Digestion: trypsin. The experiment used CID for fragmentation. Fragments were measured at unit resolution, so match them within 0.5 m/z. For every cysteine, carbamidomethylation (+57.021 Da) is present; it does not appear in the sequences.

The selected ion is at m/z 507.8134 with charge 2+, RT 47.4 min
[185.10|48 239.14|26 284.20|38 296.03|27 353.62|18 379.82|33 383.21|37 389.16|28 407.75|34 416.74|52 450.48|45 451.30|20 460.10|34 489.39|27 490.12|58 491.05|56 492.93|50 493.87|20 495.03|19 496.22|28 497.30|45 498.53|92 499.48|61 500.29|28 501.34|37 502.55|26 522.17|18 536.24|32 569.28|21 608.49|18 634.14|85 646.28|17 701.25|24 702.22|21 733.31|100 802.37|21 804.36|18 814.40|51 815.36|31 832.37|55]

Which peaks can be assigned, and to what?
y3 +EIK = 389.16, y4 +A = 460.10, y6 +QL = 701.25, y7 +L = 814.40, y7 2+ = 407.75, b3-H2O = 296.03, precursor-H2O 2+ = 498.53, y7 iso1 = 815.36

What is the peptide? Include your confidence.
  VTLQLAEIK - 95%